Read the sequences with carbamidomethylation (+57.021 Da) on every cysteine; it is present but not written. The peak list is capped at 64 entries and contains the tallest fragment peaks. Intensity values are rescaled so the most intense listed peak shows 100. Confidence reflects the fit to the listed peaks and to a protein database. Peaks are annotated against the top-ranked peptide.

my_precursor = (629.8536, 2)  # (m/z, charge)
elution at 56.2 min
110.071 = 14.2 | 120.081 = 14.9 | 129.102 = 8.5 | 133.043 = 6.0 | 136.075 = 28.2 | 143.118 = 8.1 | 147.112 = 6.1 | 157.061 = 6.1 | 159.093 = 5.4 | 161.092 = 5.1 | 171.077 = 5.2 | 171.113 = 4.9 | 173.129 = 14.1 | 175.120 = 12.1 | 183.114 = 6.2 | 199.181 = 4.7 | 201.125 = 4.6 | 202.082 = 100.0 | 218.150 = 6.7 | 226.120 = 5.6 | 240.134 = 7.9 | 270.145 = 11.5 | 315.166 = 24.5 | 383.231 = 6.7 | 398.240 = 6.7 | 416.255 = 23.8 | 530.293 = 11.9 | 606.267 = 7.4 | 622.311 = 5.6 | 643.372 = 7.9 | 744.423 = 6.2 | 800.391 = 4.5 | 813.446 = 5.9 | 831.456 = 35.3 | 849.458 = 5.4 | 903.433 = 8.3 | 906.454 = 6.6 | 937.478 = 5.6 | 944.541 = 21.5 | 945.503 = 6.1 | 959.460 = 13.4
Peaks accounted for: {"y1-H2O": 129.102, "y1": 147.112, "y2-NH3": 201.125, "b2": 202.082, "y2": 218.150, "internal-PTA": 270.145, "b3": 315.166, "y4-H2O": 398.240, "y5": 530.293, "y6": 643.372, "y7": 744.423, "y8-H2O": 813.446, "y8": 831.456, "y9": 944.541}
Matches:
1. SNIISTLNPTAK	99%
Theoretical neutral mass: 1257.6929 Da | Precursor error: -0.2 ppm | Intensity explained: 52% | Bond coverage: 8 of 11 | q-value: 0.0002 | Protein match: Glutaminyl-peptide cyclotransferase (QPCT, Q16769) | Position in protein: 121-132 | Specificity: one end was not made by the enzyme | Residues whose order the peaks leave open: S1-N2, N8-T10

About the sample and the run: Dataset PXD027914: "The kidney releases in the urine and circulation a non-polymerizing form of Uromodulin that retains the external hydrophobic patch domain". The sample comes from Homo sapiens. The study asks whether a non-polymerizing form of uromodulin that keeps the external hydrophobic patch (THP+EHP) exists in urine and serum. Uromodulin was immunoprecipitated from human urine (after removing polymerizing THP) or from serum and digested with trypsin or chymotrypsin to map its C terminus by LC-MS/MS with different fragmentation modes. The sample: material: urine; method: Orbitrap Exploris 480, FAIMS 3 compensation voltages, 180 min gradient. The proteins underwent trypsin digestion. The data were collected using HCD fragmentation.